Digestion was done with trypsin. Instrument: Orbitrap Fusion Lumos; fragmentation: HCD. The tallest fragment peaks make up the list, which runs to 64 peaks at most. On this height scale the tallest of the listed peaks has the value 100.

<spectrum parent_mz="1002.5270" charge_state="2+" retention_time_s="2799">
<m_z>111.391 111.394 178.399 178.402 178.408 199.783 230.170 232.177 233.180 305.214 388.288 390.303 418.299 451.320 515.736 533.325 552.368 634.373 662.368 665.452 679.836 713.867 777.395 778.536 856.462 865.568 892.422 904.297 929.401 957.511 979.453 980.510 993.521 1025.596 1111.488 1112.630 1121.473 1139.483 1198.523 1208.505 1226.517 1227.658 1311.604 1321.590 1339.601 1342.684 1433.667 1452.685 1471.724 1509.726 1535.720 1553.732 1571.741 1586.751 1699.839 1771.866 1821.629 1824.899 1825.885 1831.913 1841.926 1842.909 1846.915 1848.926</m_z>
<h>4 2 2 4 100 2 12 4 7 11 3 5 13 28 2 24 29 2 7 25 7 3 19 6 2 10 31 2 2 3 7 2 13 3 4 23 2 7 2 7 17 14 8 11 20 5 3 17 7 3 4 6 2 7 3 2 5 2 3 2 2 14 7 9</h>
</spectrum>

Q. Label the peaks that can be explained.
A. 305.214 = cleaved tag, 390.303 = a1, 418.299 = b1, 451.320 = y1, 533.325 = b2, 552.368 = y2, 634.373 = a3, 662.368 = b3, 665.452 = y3, 777.395 = b4, 778.536 = y4, 865.568 = y5, 892.422 = b5, 979.453 = b6, 993.521 = p-H2O++, 1025.596 = y6, 1111.488 = a7, 1112.630 = y7, 1121.473 = b7-H2O, 1139.483 = b7, 1198.523 = a8, 1208.505 = b8-H2O, 1226.517 = b8, 1227.658 = y8, 1311.604 = a9, 1321.590 = b9-H2O, 1339.601 = b9, 1342.684 = y9, 1452.685 = b10, 1471.724 = y10, 1535.720 = b11-H2O, 1553.732 = b11, 1586.751 = y11

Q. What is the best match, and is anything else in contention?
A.
  [TMTpro]-LDEDDSC[Carbamidomethyl]SLLTK[TMTpro] - high

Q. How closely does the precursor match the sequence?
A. Calculated m/z 1002.5262 implies an error of +0.8 ppm.

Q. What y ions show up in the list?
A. y1, y2, y3, y4, y5, y6, y7, y8, y9, y10 and y11.

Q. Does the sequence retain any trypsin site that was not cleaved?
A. None were missed.

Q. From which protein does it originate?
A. Claspin (CLSPN, Q9HAW4), residues 757 to 768.